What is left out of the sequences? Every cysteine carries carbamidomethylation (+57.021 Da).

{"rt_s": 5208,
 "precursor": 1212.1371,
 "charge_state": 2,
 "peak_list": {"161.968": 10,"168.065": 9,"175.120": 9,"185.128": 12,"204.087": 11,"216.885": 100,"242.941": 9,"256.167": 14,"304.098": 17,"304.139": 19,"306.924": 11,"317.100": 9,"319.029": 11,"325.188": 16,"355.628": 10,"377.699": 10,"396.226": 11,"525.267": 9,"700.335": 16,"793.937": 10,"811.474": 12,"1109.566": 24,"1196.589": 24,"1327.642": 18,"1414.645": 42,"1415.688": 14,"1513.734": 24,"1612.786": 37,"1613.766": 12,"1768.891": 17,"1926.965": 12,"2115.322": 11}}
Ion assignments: 700.34 = y6, 1109.57 = y10, 1196.59 = y11 +S, 1327.64 = y12 +M, 1414.65 = y13 +S, 1513.73 = y14 +V, 1612.79 = y15 +V, 1768.89 = y17 +GV, 1926.97 = y19 +SA, 185.13 = b2 +IA, 256.17 = b3 +A, 811.47 = b9
Best hit: IAALQSAGVVVSMSPAQLGTTMYK
Confidence: 90%
Other possibilities: none found
Modifications: none
Theoretical neutral mass: 2422.2600 Da
Intensity explained: 44%
Bond coverage: 11 of 23
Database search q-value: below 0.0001
From protein: Succinate--CoA ligase [ADP/GDP-forming] subunit alpha, mitochondrial (SUCLG1, Q58DR8)
Position in protein: 315-338

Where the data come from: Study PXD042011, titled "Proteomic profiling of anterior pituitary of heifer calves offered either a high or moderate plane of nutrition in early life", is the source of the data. The biological source of the sample is Bos taurus. The sample: material: anterior pituitary; time: 21 weeks of age. Digestion enzyme: trypsin. Spectra from Q Exactive HF, fragmentation method HCD.